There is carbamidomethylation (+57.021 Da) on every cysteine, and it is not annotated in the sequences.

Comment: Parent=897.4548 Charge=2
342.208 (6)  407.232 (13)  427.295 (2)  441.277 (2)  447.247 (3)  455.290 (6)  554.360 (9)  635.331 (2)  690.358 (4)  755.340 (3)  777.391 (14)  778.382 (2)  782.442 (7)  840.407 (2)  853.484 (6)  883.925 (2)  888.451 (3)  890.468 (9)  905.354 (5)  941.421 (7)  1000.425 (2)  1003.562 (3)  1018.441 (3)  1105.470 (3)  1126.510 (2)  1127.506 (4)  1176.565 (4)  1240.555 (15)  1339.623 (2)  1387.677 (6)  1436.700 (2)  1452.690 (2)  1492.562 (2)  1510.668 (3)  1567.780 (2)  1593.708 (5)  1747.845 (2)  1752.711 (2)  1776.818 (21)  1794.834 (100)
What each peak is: 342.21 = b3+; 407.23 = y3+; 427.30 = a4+; 441.28 = internal-DILV; 455.29 = b4+; 554.36 = b5+; 782.44 = b7+; 853.48 = b8+; 888.45 = precursor-H2O++; 941.42 = y8+; 1126.51 = y10+; 1240.56 = y11+; 1339.62 = y12+; 1387.68 = b13+
Possible identities:
* LDILVNNAGCM(+15.99)GLPYK, good
Theoretical neutral mass: 1792.8852 Da | Mass error: +5.5 ppm | Backbone bonds with an ion: 7 of 15 | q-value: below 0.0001 | Source protein: WW domain-containing oxidoreductase (AM587_10010599, W2IX49) | Position in protein: 113-128 | Species: Phytophthora nicotianae

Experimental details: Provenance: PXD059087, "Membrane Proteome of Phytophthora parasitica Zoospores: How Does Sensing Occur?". The origin of the sample is Phytophthora nicotianae. Flagella and cell bodies separated, membrane proteins enriched (Mem-PER kit), SDS-PAGE gel bands trypsin-digested, C18 desalted; nanoElute C18 Aurora column, timsTOF Pro, positive DDA-PASEF, PEAKS label-free quantification. The peptides result from digestion with trypsin. MS used: timsTOF Pro.